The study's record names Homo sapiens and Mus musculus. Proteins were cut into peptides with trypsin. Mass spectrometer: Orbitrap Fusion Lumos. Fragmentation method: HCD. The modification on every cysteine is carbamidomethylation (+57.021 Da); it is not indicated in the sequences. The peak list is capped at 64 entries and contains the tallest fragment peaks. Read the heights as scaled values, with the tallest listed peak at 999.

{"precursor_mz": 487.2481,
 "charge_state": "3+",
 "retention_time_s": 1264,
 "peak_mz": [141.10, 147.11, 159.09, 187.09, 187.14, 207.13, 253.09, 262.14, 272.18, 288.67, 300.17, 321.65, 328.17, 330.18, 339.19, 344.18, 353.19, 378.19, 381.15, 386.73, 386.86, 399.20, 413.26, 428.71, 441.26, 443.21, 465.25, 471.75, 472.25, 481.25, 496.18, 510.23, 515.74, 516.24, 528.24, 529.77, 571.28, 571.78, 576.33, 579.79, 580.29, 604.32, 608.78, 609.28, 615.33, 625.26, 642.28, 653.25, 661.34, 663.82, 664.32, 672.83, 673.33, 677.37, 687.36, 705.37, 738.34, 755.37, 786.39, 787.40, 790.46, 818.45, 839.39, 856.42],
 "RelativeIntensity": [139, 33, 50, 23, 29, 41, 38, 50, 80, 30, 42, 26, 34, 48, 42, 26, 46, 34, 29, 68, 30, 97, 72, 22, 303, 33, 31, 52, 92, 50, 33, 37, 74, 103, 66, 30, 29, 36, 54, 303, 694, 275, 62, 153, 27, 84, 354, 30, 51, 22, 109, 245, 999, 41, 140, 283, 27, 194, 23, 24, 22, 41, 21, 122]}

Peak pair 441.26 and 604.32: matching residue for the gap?
Spacing 163.06 -> tyrosine (Y), residue mass 163.06.

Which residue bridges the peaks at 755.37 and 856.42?
Observed 101.05, residue mass 101.05, matched to threonine (T).

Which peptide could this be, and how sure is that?
  NRGIYTLNEHDK (prob. 0.99)

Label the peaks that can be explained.
147.11 [y1] | 262.14 [y2] | 321.65 [y5^2] | 328.17 [b3] | 344.18 [b6-H2O^2] | 353.19 [b6^2] | 378.19 [y6^2] | 381.15 [internal-NEH] | 399.20 [y3] | 413.26 [a4] | 428.71 [y7^2] | 441.26 [b4] | 481.25 [prec-H2O^3] | 496.18 [internal-NEHD] | 510.23 [y4-H2O] | 528.24 [y4] | 576.33 [a5] | 604.32 [b5] | 625.26 [y5-NH3] | 642.28 [y5] | 677.37 [a6] | 687.36 [b6-H2O] | 705.37 [b6] | 738.34 [y6-NH3] | 755.37 [y6] | 790.46 [a7] | 818.45 [b7] | 839.39 [y7-NH3] | 856.42 [y7]

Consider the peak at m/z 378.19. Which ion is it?
The identity of the m/z 378.19 peak is y6^2: the last 6 residues (LNEHDK), charge 2+.

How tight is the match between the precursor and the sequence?
The calculated m/z is 487.2478, so the error is +0.6 ppm.

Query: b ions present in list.
b3, b4, b5, b6 and b7.

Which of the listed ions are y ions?
y1, y2, y3, y4, y5, y6 and y7.